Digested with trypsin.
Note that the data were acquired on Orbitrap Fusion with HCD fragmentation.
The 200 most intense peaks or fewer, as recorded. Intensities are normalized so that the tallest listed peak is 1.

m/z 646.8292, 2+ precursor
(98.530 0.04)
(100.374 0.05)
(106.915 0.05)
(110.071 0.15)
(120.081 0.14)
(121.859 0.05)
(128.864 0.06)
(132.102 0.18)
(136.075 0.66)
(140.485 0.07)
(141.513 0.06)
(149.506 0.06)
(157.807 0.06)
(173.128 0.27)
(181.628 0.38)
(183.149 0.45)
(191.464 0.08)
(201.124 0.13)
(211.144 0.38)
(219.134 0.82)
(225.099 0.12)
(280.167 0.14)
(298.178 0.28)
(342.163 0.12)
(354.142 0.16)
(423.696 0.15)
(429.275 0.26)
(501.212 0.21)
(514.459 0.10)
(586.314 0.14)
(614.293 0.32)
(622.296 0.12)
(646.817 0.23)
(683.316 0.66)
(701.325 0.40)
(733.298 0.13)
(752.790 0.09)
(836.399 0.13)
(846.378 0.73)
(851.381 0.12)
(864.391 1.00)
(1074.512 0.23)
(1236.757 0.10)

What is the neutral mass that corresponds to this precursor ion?
From (m/z − 1.00728) × 2 we get 1291.644 Da.

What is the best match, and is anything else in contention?
HSEFISYPISL, probability 0.99

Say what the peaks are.
132.102 is y1; 219.134 is y2; 429.275 is y4; 225.099 is b2; 354.142 is b3; 501.212 is b4; 614.293 is b5; 701.325 is b6; 864.391 is b7; 201.124 is y2-H2O; 683.316 is b6-H2O; 342.163 is b6-H2O++; 846.378 is b7-H2O; 423.696 is b7-H2O++; 836.399 is a7; 183.149 is internal-PI-CO; 211.144 is internal-PI; 280.167 is internal-PIS-H2O; 298.178 is internal-PIS; 110.071 is immonium H; 120.081 is immonium F; 136.075 is immonium Y

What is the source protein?
Heat shock protein 90-2 (HSP90-2, P55737), residues 198 to 208 (not unique: other genes encoding it, 10).

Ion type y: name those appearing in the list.
y1, y2 and y4.

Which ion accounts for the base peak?
m/z 864.391 represents b7, namely the first 7 residues (HSEFISY), charge 1+.